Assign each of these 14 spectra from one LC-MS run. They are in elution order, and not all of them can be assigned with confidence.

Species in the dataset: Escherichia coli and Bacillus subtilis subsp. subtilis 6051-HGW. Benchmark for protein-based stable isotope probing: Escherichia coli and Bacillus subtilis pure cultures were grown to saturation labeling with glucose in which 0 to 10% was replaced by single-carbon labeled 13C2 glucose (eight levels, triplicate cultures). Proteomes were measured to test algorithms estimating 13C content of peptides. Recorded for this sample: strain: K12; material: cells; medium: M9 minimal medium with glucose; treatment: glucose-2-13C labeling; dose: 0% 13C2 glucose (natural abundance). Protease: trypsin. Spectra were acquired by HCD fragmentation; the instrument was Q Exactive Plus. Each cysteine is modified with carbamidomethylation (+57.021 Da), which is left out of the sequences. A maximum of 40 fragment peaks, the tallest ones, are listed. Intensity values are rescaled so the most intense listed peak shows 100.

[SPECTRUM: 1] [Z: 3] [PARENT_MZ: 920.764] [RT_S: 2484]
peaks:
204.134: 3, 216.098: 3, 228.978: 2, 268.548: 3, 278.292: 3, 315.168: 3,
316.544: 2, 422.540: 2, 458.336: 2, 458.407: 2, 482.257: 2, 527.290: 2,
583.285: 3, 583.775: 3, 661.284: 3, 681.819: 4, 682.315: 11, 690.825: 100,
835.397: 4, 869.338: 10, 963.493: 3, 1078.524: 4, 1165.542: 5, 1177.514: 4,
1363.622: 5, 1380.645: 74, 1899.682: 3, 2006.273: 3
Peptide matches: unassigned

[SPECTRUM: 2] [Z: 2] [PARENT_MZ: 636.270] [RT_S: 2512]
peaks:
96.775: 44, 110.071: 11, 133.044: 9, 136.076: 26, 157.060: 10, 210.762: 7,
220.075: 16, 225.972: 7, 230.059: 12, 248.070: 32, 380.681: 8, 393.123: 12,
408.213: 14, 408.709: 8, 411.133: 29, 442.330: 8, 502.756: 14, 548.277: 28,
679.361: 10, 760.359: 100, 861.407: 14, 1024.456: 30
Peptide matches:
  CSYTPDQGSTR | strong
Ion assignments: 548.277 y5, 760.359 y7, 380.681 y7++, 861.407 y8, 1024.456 y9, 248.070 b2, 411.133 b3, 230.059 b2-H2O, 393.123 b3-H2O, 133.044 a1, 220.075 a2, 136.076 imm Y

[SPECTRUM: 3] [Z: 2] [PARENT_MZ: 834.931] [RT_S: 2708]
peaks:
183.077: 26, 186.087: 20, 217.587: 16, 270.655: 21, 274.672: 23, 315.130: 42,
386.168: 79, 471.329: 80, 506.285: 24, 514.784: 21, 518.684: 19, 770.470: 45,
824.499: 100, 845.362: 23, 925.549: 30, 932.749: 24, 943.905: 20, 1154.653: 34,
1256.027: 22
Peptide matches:
  (ac)-SANAETQTPQQPVKK | strong
Ion assignments: 471.329 y4, 824.499 y7, 925.549 y8, 1154.653 y10, 315.130 b3, 386.168 b4, 845.362 b8, 183.077 b2-H2O, 186.087 internal-AN

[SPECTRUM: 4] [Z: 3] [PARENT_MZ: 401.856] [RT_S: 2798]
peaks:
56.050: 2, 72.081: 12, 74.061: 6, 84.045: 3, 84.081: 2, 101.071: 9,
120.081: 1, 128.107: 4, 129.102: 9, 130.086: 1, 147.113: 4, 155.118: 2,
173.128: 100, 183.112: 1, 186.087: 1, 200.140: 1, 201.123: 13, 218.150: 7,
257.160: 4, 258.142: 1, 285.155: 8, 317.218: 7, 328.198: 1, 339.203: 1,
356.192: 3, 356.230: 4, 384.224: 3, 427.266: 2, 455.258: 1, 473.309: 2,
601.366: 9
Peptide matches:
  TKDGFETYDK | weak
Ion assignments: 147.113 y1, 74.061 y1++, 129.102 y1-H2O, 130.086 y1-NH3, 84.045 imm E-H2O, 84.081 imm K-NH3, 120.081 imm F

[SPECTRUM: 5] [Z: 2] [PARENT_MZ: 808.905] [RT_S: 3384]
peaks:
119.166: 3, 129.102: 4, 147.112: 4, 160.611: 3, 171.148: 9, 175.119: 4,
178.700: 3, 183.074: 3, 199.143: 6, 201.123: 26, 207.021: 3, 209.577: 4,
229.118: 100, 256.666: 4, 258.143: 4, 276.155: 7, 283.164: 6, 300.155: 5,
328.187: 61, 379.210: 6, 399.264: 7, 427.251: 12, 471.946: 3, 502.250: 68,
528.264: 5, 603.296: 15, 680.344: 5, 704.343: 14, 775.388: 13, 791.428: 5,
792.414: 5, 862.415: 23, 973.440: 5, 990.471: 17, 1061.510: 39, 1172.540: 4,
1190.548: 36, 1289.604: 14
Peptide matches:
  VEVVEAQSATTPEEK | very strong
Ion assignments: 147.112 y1, 276.155 y2, 502.250 y4, 603.296 y5, 704.343 y6, 775.388 y7, 862.415 y8, 990.471 y9, 1061.510 y10, 1190.548 y11, 1289.604 y12, 229.118 b2, 328.187 b3, 427.251 b4, 129.102 y1-H2O, 258.143 y2-H2O, 973.440 y9-NH3, 1172.540 y11-H2O, 201.123 a2, 171.148 internal-VV-CO, 199.143 internal-VV, 300.155 internal-VEA

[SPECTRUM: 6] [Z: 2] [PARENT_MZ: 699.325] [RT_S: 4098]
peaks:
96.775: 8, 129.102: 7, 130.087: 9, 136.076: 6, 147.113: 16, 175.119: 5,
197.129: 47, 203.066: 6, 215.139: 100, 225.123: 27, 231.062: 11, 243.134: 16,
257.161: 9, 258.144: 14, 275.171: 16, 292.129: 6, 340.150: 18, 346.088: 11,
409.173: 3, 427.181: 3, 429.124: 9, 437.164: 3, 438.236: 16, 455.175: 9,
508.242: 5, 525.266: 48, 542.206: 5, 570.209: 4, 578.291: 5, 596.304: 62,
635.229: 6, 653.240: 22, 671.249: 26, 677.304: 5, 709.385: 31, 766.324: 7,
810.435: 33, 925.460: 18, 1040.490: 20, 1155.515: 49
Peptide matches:
  ELDDDTLASYQK | very strong
Ion assignments: 147.113 y1, 275.171 y2, 438.236 y3, 525.266 y4, 596.304 y5, 709.385 y6, 810.435 y7, 925.460 y8, 1040.490 y9, 1155.515 y10, 243.134 b2, 129.102 y1-H2O, 130.087 y1-NH3, 257.161 y2-H2O, 258.144 y2-NH3, 508.242 y4-NH3, 578.291 y5-H2O, 225.123 b2-H2O, 340.150 b3-H2O, 455.175 b4-H2O, 570.209 b5-H2O, 671.249 b6-H2O, 215.139 a2, 203.066 internal-DD-CO, 231.062 internal-DD, 292.129 internal-YQ, 346.088 internal-DDD, 136.076 imm Y

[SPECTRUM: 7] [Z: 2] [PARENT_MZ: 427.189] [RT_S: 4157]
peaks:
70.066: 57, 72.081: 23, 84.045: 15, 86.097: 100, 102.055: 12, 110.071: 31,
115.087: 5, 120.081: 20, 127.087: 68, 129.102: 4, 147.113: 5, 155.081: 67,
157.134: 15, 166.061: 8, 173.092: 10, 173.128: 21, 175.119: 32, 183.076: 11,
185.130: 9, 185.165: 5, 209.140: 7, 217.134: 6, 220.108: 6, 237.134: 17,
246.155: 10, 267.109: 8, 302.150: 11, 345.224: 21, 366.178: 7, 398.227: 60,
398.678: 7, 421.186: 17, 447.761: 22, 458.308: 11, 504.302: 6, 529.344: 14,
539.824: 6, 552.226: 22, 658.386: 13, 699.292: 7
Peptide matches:
  GPFMMDR | very strong
Ion assignments: 175.119 y1, 421.186 y3, 552.226 y4, 699.292 y5, 398.678 y6++, 155.081 b2, 302.150 b3, 127.087 a2, 70.066 imm P, 120.081 imm F
Likely interfering peptide: EAALVHEALVAR, charge 3, m/z 426.91; its peaks: 246.155 y2, 345.224 y3, 458.308 y4, 529.344 y5, 658.386 y6

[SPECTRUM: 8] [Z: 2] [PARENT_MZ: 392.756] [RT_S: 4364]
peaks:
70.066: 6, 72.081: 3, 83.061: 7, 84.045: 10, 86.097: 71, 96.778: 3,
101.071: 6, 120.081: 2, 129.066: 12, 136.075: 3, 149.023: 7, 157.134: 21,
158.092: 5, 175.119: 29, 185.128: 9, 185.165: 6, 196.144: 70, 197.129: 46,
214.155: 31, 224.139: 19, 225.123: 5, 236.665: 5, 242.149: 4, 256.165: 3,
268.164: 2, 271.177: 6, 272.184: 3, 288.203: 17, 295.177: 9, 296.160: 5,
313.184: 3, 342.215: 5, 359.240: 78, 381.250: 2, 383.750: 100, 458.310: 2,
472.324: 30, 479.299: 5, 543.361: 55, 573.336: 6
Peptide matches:
  QIALALR | very strong
Ion assignments: 175.119 y1, 288.203 y2, 359.240 y3, 472.324 y4, 236.665 y4++, 543.361 y5, 272.184 y5++, 242.149 b2, 313.184 b3, 158.092 y1-NH3, 271.177 y2-NH3, 342.215 y3-NH3, 224.139 b2-H2O, 225.123 b2-NH3, 295.177 b3-H2O, 296.160 b3-NH3, 479.299 b5-H2O, 101.071 a1, 214.155 a2, 383.750 prec-H2O++, 157.134 internal-IA-CO, 185.128 internal-IA, 256.165 internal-ALA, 84.045 imm Q-NH3, 86.097 imm L/I

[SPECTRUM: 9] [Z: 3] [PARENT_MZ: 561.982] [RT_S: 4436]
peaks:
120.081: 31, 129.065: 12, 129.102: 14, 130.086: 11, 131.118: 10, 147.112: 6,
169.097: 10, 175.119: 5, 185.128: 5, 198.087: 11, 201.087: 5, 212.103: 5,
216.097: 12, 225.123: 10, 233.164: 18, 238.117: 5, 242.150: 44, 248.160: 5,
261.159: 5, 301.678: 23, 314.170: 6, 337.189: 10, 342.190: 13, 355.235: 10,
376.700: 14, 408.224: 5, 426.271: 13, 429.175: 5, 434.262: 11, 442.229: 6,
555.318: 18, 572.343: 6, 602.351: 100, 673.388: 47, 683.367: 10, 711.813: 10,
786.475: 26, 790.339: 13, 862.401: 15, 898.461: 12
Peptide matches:
  IQIAEQSQLAPASVTK | very strong
Ion assignments: 147.112 y1, 248.160 y2, 434.262 y4, 602.351 y6, 301.678 y6++, 673.388 y7, 786.475 y8, 242.150 b2, 355.235 b3, 426.271 b4, 555.318 b5, 683.367 b6, 898.461 b8, 129.102 y1-H2O, 130.086 y1-NH3, 225.123 b2-NH3, 169.097 internal-AP, 185.128 internal-IA, 198.087 internal-QS-H2O, 201.087 internal-AE, 216.097 internal-QS, 314.170 internal-IAE, 442.229 internal-QIAE

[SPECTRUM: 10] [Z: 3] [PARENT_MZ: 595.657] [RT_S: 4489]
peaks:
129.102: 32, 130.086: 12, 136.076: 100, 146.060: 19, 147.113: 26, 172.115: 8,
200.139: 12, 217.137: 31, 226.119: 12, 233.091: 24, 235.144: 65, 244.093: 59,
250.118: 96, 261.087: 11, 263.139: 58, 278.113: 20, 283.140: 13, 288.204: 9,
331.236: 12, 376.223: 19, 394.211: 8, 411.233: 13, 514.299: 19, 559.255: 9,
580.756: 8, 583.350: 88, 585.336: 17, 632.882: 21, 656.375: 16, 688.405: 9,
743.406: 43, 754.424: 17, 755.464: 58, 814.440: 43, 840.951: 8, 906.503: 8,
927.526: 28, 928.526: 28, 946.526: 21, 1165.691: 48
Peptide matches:
  NYDQVPANKPIVDAIK | strong
Ion assignments: 147.113 y1, 331.236 y3, 755.464 y7, 1165.691 y11, 583.350 y11++, 632.882 y12++, 754.424 y14++, 278.113 b2, 129.102 y1-H2O, 130.086 y1-NH3, 688.405 y13-NH3++, 261.087 b2-NH3, 250.118 a2, 244.093 internal-DQ, 283.140 internal-PAN, 411.233 internal-PANK, 136.076 imm Y

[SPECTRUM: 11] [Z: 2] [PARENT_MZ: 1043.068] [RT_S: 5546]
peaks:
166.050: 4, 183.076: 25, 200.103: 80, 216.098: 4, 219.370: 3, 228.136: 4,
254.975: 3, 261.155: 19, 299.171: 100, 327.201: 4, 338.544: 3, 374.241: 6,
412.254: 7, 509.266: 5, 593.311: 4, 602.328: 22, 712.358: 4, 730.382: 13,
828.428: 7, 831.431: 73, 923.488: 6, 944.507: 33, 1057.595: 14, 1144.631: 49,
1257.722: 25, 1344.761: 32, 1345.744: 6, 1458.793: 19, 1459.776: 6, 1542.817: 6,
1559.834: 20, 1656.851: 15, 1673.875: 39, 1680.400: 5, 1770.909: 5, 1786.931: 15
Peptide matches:
  AQVINTNSLSLITQNNINK | very strong
Ion assignments: 261.155 y2, 374.241 y3, 602.328 y5, 730.382 y6, 831.431 y7, 944.507 y8, 1057.595 y9, 1144.631 y10, 1257.722 y11, 1344.761 y12, 1458.793 y13, 1559.834 y14, 1673.875 y15, 1786.931 y16, 200.103 b2, 299.171 b3, 412.254 b4, 828.428 b8, 1542.817 y14-NH3, 1656.851 y15-NH3, 183.076 b2-NH3, 509.266 b5-NH3, 923.488 b9-H2O, 216.098 internal-NT, 327.201 internal-VIN

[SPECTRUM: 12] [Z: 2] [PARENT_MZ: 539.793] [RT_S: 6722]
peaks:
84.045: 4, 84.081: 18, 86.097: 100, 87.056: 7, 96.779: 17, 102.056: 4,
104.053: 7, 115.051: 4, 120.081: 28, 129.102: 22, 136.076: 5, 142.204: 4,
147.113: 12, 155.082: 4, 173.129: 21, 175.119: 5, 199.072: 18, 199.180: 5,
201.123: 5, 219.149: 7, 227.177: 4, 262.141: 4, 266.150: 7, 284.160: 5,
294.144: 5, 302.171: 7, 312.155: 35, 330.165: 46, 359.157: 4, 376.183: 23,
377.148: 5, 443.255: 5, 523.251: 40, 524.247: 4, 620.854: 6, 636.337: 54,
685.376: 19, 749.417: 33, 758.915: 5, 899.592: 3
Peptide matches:
  (ac)-SSLLLFNDK | very strong
Ion assignments: 147.113 y1, 262.141 y2, 376.183 y3, 523.251 y4, 636.337 y5, 749.417 y6, 330.165 b3, 443.255 b4, 129.102 y1-H2O, 359.157 y3-NH3, 199.072 b2-H2O, 312.155 b3-H2O, 102.056 a1, 302.171 a3, 173.129 internal-SL-CO, 199.180 internal-LL-CO, 201.123 internal-SL, 227.177 internal-LL, 377.148 internal-FND, 84.081 imm K-NH3, 86.097 imm L/I, 87.056 imm N, 120.081 imm F

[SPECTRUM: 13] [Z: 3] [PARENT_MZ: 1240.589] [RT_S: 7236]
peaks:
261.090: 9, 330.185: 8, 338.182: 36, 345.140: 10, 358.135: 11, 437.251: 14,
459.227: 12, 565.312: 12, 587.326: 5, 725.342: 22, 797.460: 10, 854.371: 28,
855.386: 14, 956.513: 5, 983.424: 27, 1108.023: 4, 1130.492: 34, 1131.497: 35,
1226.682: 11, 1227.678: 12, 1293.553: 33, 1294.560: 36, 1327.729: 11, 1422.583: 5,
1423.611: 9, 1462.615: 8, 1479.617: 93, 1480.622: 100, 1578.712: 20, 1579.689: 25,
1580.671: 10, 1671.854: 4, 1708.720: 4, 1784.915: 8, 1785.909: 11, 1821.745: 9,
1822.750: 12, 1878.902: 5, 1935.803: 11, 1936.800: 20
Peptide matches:
  VVMEKPLGTSLATSQEINDQVGEYFEECQVYR | very strong
Ion assignments: 338.182 y2, 437.251 y3, 565.312 y4, 725.342 y5, 854.371 y6, 983.424 y7, 1130.492 y8, 1293.553 y9, 1422.583 y10, 1479.617 y11, 1578.712 y12, 1821.745 y14, 1935.803 y15, 330.185 b3, 459.227 b4, 587.326 b5, 797.460 b7, 1226.682 b12, 1327.729 b13, 1671.854 b16, 1784.915 b17, 1462.615 y11-NH3, 261.090 internal-ME, 345.140 internal-SQE, 358.135 internal-NDQ, 1131.497 y8 isotope, 1227.678 b12 isotope, 1294.560 y9 isotope, 1480.622 y11 isotope, 1785.909 b17 isotope, 1822.750 y14 isotope, 1936.800 y15 isotope

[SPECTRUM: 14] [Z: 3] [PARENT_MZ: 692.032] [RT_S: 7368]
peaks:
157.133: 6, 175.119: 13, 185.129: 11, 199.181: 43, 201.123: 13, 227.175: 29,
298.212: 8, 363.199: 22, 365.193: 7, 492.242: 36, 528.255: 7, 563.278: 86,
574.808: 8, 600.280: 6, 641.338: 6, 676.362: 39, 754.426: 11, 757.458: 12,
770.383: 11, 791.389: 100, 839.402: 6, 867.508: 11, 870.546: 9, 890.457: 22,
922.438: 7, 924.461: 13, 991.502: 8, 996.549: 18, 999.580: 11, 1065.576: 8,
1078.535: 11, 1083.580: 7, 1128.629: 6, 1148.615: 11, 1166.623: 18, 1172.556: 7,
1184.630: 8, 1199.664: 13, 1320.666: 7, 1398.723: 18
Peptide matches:
  LLAVGHYLESTVDIAESTR | very strong
Ion assignments: 175.119 y1, 363.199 y3, 492.242 y4, 563.278 y5, 676.362 y6, 791.389 y7, 890.457 y8, 991.502 y9, 1078.535 y10, 1320.666 y12, 839.402 y15++, 924.461 y17++, 227.175 b2, 298.212 b3, 754.426 b7, 867.508 b8, 996.549 b9, 1083.580 b10, 1184.630 b11, 1398.723 b13, 1065.576 b10-H2O, 1166.623 b11-H2O, 199.181 a2, 201.123 internal-TV, 365.193 internal-AVGH
Likely interfering peptide: IAAEEIENLLLR, charge 2, m/z 692.40; its peaks: 185.129 b2, 757.458 y6, 870.546 y7, 999.580 y8, 1128.629 y9, 1199.664 y10